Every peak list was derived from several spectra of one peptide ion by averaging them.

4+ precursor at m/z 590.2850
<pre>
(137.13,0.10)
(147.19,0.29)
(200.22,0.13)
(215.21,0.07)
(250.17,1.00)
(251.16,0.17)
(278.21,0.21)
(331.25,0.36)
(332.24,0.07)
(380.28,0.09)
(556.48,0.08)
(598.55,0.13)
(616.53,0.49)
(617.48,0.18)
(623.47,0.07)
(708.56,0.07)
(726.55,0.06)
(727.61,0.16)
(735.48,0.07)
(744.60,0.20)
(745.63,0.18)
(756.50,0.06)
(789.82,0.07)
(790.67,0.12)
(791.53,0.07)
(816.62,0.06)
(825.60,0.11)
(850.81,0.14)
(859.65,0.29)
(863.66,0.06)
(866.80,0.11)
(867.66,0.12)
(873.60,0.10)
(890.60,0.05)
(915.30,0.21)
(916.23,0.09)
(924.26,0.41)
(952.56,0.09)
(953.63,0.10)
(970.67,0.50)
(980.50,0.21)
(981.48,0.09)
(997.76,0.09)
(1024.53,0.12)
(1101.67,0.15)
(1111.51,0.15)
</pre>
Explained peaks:
a2 250.17
y9 970.67
y6 616.53
y16 2+ 924.26
y3 331.25
y15 2+ 859.65
y1 147.19
b2 278.21
y7 744.60
y6 M+1 617.48
y7-NH3 727.61
y10 1101.67
y2-H2O 200.22
y6-H2O 598.55
y8 873.60
y9-NH3 953.63
y9-H2O 952.56
y17 2+ 997.76
b5-H2O 623.47
y7-H2O 726.55
Candidates, best first:
1) NYSFEEVNHHMPEQLATIAK - very high
Mods: none | Formula: C104H156N28O33S | Calculated mass: 2357.1110 Da

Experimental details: Sample origin: Zea mays. The data were collected using HCD fragmentation. Fragment tolerance: 0.5 m/z.